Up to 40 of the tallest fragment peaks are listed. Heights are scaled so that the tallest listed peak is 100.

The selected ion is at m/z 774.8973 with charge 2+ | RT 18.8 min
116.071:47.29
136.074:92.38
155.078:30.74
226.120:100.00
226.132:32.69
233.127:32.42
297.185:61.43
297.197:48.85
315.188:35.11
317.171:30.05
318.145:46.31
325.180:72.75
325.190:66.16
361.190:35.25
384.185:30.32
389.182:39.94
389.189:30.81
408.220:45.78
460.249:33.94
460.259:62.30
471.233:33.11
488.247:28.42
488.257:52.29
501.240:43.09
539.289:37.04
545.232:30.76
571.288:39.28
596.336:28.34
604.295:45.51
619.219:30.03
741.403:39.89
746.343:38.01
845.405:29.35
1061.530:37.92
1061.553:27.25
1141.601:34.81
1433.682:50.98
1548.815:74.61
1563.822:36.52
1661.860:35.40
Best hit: YPGAVTVAWKADSSP, probability 90%
Calculated mass: 1547.7620 Da
Precursor error: +11.6 ppm
Share of listed intensity explained: 46%
Bonds covered: 5 of 14
Neutral mass: 1547.780 Da
Fragment annotation: 116.07 (y1+), 136.07 (imm Y), 226.12 (int PGA), 233.13 (a2+), 318.15 (b3+), 325.19 (int PGAV), 361.19 (a4+), 389.18 (b4+), 460.26 (a5+), 488.25 (b5+), 501.24 (int WKAD), 571.29 (b6-H2O+), 604.30 (y6+), 741.40 (b8-H2O+), 1061.53 (y10+), 1433.68 (b14+)

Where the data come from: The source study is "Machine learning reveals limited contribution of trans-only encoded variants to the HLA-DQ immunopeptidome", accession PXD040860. The sample was prepared from Homo sapiens. Sample details: run type: fraction series; strain: IHW09061; material: HLA-homozygous B lymphoblastoid cells; medium: RPMI with 15% fetal bovine serum and sodium pyruvate; extract: HLA-DQ-bound peptides (SPVL3 antibody affinity eluate); fraction: RP-HPLC fraction 21. The experiment did not involve protease digestion of the sample. The mass spectrometer was TripleTOF 5600.